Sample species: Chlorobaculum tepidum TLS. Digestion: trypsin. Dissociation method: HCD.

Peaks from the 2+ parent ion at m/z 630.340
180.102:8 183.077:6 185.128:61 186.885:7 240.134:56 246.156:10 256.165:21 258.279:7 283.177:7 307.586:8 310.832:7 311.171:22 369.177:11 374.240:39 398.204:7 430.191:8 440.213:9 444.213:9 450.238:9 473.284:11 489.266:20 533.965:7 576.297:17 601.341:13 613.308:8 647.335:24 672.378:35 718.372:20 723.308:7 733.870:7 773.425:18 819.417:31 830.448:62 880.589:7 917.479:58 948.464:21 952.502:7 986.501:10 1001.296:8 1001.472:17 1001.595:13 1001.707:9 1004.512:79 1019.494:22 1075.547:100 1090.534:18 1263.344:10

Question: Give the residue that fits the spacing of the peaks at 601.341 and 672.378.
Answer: Measured gap 71.037 versus residue mass 71.037: a match to alanine (A).

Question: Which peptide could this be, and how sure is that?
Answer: AIASSGTAQNIAR
Probability: 0.99
Other possibilities: nothing close

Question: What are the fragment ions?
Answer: 1075.55 is y11; 1004.51 is y10; 830.45 is y8; 185.13 is b2; 917.48 is y9; 672.38 is y6; 256.17 is b3; 773.43 is y7; 601.34 is y5; 473.28 is y4; 246.16 is y2; 986.50 is y10-H2O; 450.24 is y9-H2O^2

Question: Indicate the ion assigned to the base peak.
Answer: The ion observed at m/z 1075.547 is y11. It represents the last 11 residues (ASSGTAQNIAR), charge 1+.

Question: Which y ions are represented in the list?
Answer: y2, y4, y5, y6, y7, y8, y9, y10 and y11.

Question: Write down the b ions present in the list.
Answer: b2 and b3.